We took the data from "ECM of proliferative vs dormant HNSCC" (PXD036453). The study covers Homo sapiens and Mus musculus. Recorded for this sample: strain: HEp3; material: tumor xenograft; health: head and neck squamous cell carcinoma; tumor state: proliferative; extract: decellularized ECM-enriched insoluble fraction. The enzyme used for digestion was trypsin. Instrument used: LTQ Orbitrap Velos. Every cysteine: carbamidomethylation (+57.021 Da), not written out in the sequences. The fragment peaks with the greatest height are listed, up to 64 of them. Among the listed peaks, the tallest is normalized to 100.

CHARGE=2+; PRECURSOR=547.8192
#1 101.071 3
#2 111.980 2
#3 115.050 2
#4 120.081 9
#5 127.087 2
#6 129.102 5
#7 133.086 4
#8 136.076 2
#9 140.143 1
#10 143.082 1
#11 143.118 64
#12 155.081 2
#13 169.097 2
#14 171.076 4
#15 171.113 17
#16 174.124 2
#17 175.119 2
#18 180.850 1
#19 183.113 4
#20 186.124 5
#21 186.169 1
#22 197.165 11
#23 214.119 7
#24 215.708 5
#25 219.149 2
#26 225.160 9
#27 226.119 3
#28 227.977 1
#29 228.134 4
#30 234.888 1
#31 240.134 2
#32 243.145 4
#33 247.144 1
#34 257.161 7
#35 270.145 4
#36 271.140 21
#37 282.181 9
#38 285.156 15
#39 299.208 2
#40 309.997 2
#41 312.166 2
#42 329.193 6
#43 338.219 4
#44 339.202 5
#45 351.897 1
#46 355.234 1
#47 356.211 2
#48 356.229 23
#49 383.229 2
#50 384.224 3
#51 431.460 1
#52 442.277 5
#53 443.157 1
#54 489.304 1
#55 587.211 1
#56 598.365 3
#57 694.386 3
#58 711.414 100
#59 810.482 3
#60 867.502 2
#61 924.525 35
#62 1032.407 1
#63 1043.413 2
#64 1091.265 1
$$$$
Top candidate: GIGGVP(ox)GVLGPR (high)
Modifications: oxidation on P6
Molecular formula: C48H83N15O14
Bonds covered: 8 of 11
Residues whose order the peaks leave open: G1-I2, G7-V8, G10-P11
Fragment ions: y(7)+ (711.414) | a(2)+ (143.118) | y(10)+ (924.525) | a(5)+ (356.229) | b(2)+ (171.113) | b(4)+ (285.156) | a(4)+ (257.161) | internal GGV (214.119) | y(3)+ (329.193) | y(4)+ (442.277) | b(3)+ (228.134) | internal P(ox)G (171.076) | internal GVP(ox) (270.145) | b(5)+ (384.224) | y(6)+ (598.365) | y(7)-NH3+ (694.386) | y(8)+ (810.482) | y(1)+ (175.119) | y(9)+ (867.502) | y(3)-NH3+ (312.166) | y(7)++ (356.211) | internal P(ox)GVL (383.229) | internal GG (115.050) | internal GP-CO (127.087) | internal GP (155.081) | internal P(ox)G-CO (143.082)